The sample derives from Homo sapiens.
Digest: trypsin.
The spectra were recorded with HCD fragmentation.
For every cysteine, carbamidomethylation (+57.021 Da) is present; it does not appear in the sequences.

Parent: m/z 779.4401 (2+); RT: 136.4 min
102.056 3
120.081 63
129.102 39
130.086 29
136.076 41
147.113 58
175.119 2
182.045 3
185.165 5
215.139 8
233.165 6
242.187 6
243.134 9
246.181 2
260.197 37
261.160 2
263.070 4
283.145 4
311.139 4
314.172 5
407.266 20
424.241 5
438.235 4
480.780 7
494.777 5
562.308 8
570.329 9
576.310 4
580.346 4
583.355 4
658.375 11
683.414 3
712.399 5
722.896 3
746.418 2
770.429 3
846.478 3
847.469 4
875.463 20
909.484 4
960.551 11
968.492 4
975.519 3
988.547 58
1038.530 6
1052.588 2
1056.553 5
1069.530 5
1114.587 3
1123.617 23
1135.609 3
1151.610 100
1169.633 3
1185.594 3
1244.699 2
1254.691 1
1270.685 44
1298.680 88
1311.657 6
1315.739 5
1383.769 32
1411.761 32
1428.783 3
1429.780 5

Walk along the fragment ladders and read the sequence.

Converting the precursor at m/z 779.4401 (2+) to neutral mass gives 1556.866 Da.

y ions: C-terminus first, starting mass water plus a proton (19.018):
y1 147.113: +128.095 = K
y2 260.197: +113.084 = L/I
y3 407.266: +147.069 = F
y4 570.329: +163.063 = Y
y5 683.414: +113.085 = L/I
y6 846.478: +163.064 = Y
y7 975.519: +129.041 = E
y9 1244.699: +269.180 = maybe L/I + R; order not shown
y10 1315.739: +71.040 = A
Final y -> MH+: 242.13 = maybe E + L/I, or K + N; order not shown

b ions read from the N-terminal end; the starting point is a proton (1.007):
b2 243.134: +242.127 = maybe E + L/I, or K + N; order not shown
b3 314.172: +71.038 = A
b5 583.355: +269.183 = maybe L/I + R; order not shown
b6 712.399: +129.044 = E
b7 875.463: +163.064 = Y
b8 988.547: +113.084 = L/I
b9 1151.610: +163.063 = Y
b10 1298.680: +147.070 = F
b11 1411.761: +113.081 = L/I
Remainder from the last b ion to MH+ minus water: 128.10 = K

That gives [242.127 Da]A[269.183 Da]EYLYFLK; these steps do not settle the rest. L is written for L/I.

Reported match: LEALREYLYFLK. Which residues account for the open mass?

242.127 = LE (calculated 242.127)
269.183 = LR (calculated 269.185)
Whole peptide: calculated 1556.860 Da, measured 1556.866.

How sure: 99%
Peaks accounted for:
147.11: y1
260.20: y2
407.27: y3
570.33: y4
683.41: y5
846.48: y6
975.52: y7
1244.70: y9
1315.74: y10
658.38: y10^2
722.90: y11^2
243.13: b2
314.17: b3
583.36: b5
712.40: b6
875.46: b7
438.24: b7^2
988.55: b8
494.78: b8^2
1151.61: b9
576.31: b9^2
1298.68: b10
1411.76: b11
129.10: y1-H2O
130.09: y1-NH3
242.19: y2-H2O
1114.59: y8-NH3
215.14: a2
847.47: a7
960.55: a8
1123.62: a9
1270.69: a10
1383.77: a11
770.43: precursor-H2O^2
233.17: int(FL-CO)
261.16: int(FL)
283.15: int(YF-CO)
311.14: int(YF)
102.06: imm(E)
120.08: imm(F)
136.08: imm(Y)